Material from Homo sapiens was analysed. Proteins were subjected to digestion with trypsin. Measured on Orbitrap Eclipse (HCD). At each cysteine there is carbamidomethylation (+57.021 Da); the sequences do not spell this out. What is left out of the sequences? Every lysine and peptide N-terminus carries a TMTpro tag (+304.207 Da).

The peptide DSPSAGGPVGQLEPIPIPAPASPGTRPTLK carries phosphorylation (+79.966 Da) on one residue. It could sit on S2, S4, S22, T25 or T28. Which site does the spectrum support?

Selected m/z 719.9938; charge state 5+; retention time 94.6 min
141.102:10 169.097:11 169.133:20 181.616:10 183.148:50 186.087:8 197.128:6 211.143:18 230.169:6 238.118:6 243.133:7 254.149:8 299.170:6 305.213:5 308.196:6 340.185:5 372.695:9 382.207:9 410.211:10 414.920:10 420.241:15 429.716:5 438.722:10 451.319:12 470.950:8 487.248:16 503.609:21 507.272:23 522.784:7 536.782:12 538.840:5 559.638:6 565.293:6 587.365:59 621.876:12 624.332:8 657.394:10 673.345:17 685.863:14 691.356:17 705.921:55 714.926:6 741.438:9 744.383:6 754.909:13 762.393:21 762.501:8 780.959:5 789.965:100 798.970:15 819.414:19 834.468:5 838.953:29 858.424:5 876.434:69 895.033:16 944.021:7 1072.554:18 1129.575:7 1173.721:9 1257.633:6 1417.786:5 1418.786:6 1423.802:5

The position is S22, as in DSPSAGGPVGQLEPIPIPAPAS[Phospho]PGTRPTLK. y7(2+) at 538.840, y8(2+) at 587.365 and y8 at 1173.721 can be explained by S22 but not by T25. What is seen for y8(2+) at 587.365, y4 at 762.501 and y8 at 1173.721 fits S22 and does not fit T28. A fit to y11(3+) at 503.609, y13(2+) at 838.953 and b7 at 876.434 is obtained with S22 and not with S4.

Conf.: confident, 99%
Identified fragments:
- int PA-CO, 141.102
- int PA, 169.097
- int PV-CO, 169.133
- int PI-CO, 183.148
- int GQ, 186.087
- int PV, 197.128
- int PI, 211.143
- int LE, 243.133
- int GPV, 254.149
- int GQL, 299.170
- cleaved tag, 305.213
- int PIP, 308.196
- int LEP, 340.185
- int PVGQ, 382.207
- b1, 420.241
- y1, 451.319
- y11(3+), 503.609
- b2, 507.272
- y7(2+), 538.840
- y13(3+), 559.638
- y8(2+), 587.365
- y9-H3PO4(2+), 621.876
- int PVGQLE, 624.332
- y10-H3PO4(2+), 657.394
- b4-H2O, 673.345
- b4, 691.356
- y11-H3PO4(2+), 705.921
- y12-H3PO4(2+), 741.438
- b5-H2O, 744.383
- y11(2+), 754.909
- b5, 762.393
- y4, 762.501
- y13-H3PO4(2+), 789.965
- b6, 819.414
- y13(2+), 838.953
- b7-H2O, 858.424
- b7, 876.434
- y15-H3PO4(2+), 895.033
- y15(2+), 944.021
- b9, 1072.554
- b10, 1129.575
- y8, 1173.721
- b11, 1257.633
- y25(2+), 1417.786